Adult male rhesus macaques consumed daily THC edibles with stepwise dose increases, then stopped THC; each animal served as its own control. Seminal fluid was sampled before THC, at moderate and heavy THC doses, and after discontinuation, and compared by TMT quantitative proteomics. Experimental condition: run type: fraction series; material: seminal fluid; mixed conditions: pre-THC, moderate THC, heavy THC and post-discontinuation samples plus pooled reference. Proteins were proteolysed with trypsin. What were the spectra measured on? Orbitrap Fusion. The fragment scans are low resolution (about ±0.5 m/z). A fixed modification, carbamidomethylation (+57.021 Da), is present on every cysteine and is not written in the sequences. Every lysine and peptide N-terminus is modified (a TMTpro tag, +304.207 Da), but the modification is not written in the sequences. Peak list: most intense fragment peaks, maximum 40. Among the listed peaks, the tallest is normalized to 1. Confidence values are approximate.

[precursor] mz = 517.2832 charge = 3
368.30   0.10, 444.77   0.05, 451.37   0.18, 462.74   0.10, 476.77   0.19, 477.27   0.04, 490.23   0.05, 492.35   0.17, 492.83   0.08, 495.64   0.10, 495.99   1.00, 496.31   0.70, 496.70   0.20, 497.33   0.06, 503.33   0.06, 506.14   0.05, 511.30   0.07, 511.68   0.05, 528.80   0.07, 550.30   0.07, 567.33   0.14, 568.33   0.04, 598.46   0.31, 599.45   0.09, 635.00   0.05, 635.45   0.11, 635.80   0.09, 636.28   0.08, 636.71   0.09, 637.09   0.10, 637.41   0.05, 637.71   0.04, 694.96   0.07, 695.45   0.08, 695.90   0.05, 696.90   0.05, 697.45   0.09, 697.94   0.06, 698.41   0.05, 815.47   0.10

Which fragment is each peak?
mz,ion
451.37,y1
598.46,y2
368.30,y3^2+
492.35,y5^2+
567.33,b2
815.47,b4
476.77,b5^2+
568.33,b2 13C
599.45,y2 13C

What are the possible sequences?
M[Oxidation]DTFHFK
Probability: 0.98

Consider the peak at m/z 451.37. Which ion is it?
The m/z 451.37 peak is y1, meaning the last residue (K), charge 1+.

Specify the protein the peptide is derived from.
Plasma protease C1 inhibitor (SERPING1, F7F4G6), residues 437 to 443 (shared; other genes: 1).

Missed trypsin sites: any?
It has none.

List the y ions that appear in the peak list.
y1, y2, y3 and y5.